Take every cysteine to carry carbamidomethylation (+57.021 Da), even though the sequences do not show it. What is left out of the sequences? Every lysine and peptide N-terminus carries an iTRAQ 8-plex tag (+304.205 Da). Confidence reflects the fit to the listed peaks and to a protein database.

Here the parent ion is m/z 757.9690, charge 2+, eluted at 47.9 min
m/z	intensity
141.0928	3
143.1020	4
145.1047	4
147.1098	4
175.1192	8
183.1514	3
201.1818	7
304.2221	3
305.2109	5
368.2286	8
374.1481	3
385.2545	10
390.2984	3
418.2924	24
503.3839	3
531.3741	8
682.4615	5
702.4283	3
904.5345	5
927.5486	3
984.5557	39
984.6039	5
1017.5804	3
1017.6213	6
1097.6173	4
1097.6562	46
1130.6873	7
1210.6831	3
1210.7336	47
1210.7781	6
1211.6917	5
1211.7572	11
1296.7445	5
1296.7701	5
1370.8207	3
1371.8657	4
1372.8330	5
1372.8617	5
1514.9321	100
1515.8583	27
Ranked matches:
#1 LIGNMALLPLR: confident
Mods: only the fixed ones
Calculated mass: 1513.9321 Da
Explained intensity: 73%
Bonds covered: 8 of 10
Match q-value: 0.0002
Protein's organism: Mus musculus
Neutral mass: 1513.923 Da
Order not shown by the fragments: N4-M5, P9-L10
Ion assignments:
ion	m/z
y1	175.1192
tag ion	305.2109
y3-17	368.2286
internal GNMA	374.1481
y3	385.2545
a1	390.2984
b1	418.2924
a2	503.3839
b2	531.3741
y6	682.4615
b6	904.5345
y8	927.5486
y9	984.5557
b7	1017.6213
y10	1097.6562
b8	1130.6873
b9-17	1210.7336
parent	1514.9321

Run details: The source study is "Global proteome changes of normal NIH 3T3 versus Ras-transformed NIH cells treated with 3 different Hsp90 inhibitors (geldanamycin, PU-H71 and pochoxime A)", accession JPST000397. The sample was obtained from Mus musculus. Proteins were digested with trypsin. For these measurements the instrument was TripleTOF 5600.